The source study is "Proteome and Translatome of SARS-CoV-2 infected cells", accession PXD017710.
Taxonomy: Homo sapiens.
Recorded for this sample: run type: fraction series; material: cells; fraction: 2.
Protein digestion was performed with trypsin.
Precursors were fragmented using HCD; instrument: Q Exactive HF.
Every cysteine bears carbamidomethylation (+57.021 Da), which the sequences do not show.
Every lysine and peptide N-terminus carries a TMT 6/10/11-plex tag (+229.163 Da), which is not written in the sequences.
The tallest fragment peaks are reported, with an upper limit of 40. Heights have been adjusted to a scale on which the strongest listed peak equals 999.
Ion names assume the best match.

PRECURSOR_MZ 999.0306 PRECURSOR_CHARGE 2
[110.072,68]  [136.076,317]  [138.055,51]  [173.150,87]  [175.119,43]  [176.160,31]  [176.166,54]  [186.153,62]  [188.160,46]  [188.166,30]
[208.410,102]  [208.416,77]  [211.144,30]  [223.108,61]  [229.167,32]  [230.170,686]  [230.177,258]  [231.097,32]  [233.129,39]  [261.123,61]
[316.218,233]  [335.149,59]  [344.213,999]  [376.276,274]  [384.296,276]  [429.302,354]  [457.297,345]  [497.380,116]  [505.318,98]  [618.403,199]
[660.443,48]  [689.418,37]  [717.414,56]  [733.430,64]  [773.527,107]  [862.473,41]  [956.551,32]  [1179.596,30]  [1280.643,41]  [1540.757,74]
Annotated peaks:
y_1 +K	376.276
y_2 +E	505.318
y_3 +L	618.403
y_4 +D	733.430
y_5 +E	862.473
y_8 +STE	1179.596
y_9 +T	1280.643
y_11 +PY	1540.757
b_1 +N	344.213
b_2 +L	457.297
b_4 +PY	717.414
a_1	316.218
a_2	429.302
a_4	689.418
int LP	211.144
int TE	231.097
int PY-CO	233.129
int PY	261.123
Imm-Y	136.076
whole tag	230.170
Putative peptide: NLPYTSTEEDLEK
Conf.: almost certain
Close rivals: none in contention
Modifications: only the fixed ones; Chemical formula: C82[13C]8H143N17[15N]2O31; Calculated mass: 1996.0406 Da; Mass error: +3.0 ppm; Bonds covered: 9 of 12; Protein match: Probable RNA-binding protein 19 (RBM19, Q9Y4C8); Neutral mass: 1996.047 Da; Stretches of unproven order: P3-Y4, S6-E8